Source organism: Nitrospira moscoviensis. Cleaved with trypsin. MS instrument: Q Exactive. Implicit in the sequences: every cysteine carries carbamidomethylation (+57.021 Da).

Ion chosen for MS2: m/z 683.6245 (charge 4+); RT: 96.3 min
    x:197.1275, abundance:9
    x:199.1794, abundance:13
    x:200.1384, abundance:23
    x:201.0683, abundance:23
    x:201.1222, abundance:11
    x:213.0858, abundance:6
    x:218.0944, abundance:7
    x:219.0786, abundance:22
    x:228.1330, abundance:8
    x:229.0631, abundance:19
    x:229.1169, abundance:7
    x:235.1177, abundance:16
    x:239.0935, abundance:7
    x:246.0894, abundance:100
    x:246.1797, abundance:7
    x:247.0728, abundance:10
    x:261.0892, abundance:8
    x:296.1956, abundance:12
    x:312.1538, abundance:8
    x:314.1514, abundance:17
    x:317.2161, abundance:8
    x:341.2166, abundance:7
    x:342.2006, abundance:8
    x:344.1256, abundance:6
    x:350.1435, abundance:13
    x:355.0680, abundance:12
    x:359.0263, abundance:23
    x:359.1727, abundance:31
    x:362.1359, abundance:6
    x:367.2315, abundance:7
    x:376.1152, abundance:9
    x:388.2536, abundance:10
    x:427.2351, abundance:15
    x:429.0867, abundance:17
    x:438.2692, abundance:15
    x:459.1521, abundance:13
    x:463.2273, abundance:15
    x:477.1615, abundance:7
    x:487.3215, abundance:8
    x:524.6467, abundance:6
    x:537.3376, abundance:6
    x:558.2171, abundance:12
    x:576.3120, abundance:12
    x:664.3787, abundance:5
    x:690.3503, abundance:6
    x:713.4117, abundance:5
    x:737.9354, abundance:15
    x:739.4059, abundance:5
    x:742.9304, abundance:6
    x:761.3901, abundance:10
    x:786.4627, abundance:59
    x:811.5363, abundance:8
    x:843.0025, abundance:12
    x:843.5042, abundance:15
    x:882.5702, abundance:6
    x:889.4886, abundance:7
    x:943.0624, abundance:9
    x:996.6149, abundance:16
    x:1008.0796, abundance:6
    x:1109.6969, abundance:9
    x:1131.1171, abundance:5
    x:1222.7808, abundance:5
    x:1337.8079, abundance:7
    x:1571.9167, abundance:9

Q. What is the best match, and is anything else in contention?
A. MNLLDMETVLPHDLINAKPVVAAVK 99%

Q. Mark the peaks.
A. [(246.1797, "y2"), (317.2161, "y3"), (388.2536, "y4"), (487.3215, "y5"), (811.5363, "y8"), (882.5702, "y9"), (996.6149, "y10"), (1109.6969, "y11"), (1222.7808, "y12"), (1337.8079, "y13"), (737.9354, "y14^2"), (1571.9167, "y15"), (786.4627, "y15^2"), (524.6467, "y15^3"), (843.0025, "y16^2"), (943.0624, "y18^2"), (246.0894, "b2"), (359.1727, "b3"), (229.0631, "b2-17"), (218.0944, "a2"), (197.1275, "int PV"), (200.1384, "int AK"), (201.1222, "int TV"), (219.0786, "int DM-28"), (228.1330, "int NL"), (229.1169, "int LD"), (235.1177, "int PH"), (247.0728, "int DM"), (261.0892, "int ME"), (296.1956, "int PVV"), (341.2166, "int NLL"), (342.2006, "int LLD"), (344.1256, "int MET-18"), (350.1435, "int PHD"), (362.1359, "int MET"), (367.2315, "int PVVA"), (376.1152, "int DME"), (438.2692, "int PVVAA"), (463.2273, "int LPHD"), (477.1615, "int DMET"), (537.3376, "int PVVAAV"), (576.3120, "int PHDLI"), (690.3503, "int PHDLIN"), (843.5042, "y16^2 13C")]

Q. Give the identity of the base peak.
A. The ion observed at m/z 246.0894 is b2. It represents the first 2 residues (MN), charge 1+.

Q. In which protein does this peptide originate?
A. DNA-directed RNA polymerase subunit beta (rpoB, A0A0K2GAJ6), residues 486 to 510.